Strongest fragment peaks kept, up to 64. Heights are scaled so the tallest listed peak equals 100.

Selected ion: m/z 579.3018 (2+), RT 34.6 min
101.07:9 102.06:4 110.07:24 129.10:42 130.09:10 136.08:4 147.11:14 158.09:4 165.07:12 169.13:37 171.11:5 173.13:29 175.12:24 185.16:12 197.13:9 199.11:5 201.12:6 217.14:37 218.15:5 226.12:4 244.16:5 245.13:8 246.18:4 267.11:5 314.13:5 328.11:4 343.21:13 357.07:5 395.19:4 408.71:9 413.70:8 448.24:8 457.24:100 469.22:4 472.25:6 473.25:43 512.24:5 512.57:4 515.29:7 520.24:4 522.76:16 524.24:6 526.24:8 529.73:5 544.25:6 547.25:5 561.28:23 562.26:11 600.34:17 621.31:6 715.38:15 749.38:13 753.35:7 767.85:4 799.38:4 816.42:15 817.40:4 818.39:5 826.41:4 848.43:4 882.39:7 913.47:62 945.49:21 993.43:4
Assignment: IMPTDKEPAR (99%)
Modifications: none
Elemental formula: C49H84N14O16S
Theoretical neutral mass: 1156.5910 Da
Matched intensity: 43%
Bonds covered: 8 of 9
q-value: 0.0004
Source protein: Sodium-coupled neutral amino acid transporter 3 (Slc38a3, Q9DCP2)
Matched peaks:
175.12,y1
343.21,y3
472.25,y4
600.34,y5
715.38,y6
816.42,y7
408.71,y7^2
913.47,y8
457.24,y8^2
522.76,y9^2
245.13,b2
158.09,y1-17
448.24,y8-18^2
217.14,a2
171.11,internal PT-28
199.11,internal PT
314.13,internal PTD
102.06,immonium E

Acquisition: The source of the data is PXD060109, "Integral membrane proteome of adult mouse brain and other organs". Sample species: Mus musculus. Sample conditions: genotype: wild type; material: forebrain; extract: integral membrane fraction (carbonate-extracted); time: adult. Protease used: trypsin.